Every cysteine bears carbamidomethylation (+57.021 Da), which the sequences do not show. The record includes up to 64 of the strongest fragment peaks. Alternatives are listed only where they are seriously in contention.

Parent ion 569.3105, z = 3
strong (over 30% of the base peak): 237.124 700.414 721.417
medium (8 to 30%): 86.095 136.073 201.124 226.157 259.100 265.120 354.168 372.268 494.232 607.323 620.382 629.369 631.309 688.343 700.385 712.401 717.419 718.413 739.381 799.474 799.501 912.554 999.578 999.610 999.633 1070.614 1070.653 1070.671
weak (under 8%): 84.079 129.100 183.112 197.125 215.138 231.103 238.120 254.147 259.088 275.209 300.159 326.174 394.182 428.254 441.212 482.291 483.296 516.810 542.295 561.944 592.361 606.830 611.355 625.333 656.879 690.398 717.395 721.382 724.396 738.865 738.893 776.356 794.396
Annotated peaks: 86.10: imm L/I, 136.07: imm Y, 237.12: a2+, 265.12: b2+, 275.21: y2+, 300.16: internal-VAE, 372.27: y3+, 483.30: y4-NH3+, 592.36: y11++, 611.36: y5-H2O+, 629.37: y5+, 656.88: y12++, 700.41: y6+, 712.40: y13-H2O++, 776.36: b7-H2O+, 799.47: y7+, 912.55: y8+, 999.58: y9+, 1070.61: y10+
Best match: TYEEIASLVAEQPKK (0.99)
Elemental formula: C76H124N18O26
Bonds covered: 11 of 14
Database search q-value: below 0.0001
Neutral mass: 1704.910 Da

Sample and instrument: Sample from Homo sapiens. enzyme=trypsin. The instrument used was TripleTOF 5600.